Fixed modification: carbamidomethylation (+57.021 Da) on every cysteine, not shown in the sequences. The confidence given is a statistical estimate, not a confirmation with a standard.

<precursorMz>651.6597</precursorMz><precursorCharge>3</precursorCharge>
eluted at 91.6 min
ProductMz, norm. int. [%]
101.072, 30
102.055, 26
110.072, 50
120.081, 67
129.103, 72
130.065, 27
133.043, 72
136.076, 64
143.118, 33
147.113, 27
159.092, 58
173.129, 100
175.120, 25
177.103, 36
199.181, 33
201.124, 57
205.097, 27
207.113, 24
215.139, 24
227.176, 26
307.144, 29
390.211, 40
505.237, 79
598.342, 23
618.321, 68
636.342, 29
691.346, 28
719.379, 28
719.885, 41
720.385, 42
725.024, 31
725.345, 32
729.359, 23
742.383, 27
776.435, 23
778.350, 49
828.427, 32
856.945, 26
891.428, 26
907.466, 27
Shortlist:
1) SLQEAEKLYAEAEALCK, 0.90
Calculated mass: 1951.9561 Da
Mass error: +0.6 ppm
Bonds covered: 5 of 16
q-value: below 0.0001
Taxon: Mus musculus
Peak labels: 101.07 (immonium Q), 102.06 (immonium E), 129.10 (y1-18), 133.04 (immonium C(cam)), 136.08 (immonium Y), 147.11 (y1), 173.13 (a2), 201.12 (b2), 307.14 (y2), 691.35 (y6), 891.43 (y8)

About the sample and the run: Source organism: Mus musculus. Experimental condition: genotype: wild type; health: healthy. The sample was digested using trypsin. Run on Q Exactive HF-X, fragmented with HCD.